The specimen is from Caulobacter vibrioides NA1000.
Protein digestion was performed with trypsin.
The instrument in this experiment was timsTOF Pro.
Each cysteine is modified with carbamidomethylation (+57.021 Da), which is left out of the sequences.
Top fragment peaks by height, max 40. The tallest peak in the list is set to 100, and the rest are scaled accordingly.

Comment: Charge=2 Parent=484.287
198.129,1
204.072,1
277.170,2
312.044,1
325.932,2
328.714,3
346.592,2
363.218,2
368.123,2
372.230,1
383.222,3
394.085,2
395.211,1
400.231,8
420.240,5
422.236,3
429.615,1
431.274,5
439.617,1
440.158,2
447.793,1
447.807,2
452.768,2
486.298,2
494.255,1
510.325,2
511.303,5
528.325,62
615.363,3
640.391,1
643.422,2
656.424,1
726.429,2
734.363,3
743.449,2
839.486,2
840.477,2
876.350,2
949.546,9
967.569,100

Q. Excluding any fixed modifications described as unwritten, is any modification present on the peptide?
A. Yes, it is modified: cyclisation to pyroglutamate on the N-terminus.

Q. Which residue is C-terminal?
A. Lysine (K).

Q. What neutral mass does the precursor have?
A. 966.559 Da, which is the difference m/z − 1.00728 multiplied by 2.

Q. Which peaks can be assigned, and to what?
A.
431.274,y3
528.325,y4
656.424,y5
328.714,y5 2+
743.449,y6
372.230,y6 2+
511.303,y4-NH3
726.429,y6-NH3
422.236,b4-H2O
967.569,parent

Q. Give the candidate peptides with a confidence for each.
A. {"[Gln->pyro-Glu]-QLSKPQRK": "99%"}

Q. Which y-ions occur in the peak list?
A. y3, y4, y5 and y6.

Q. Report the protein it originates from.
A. UrcA family protein (CCNA_03906, A0A0H3IFN4), residues 94 to 101.

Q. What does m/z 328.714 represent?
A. m/z 328.714: y5 2+, the last 5 residues (KPQRK), charge 2+.

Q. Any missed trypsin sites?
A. 1 (after R7).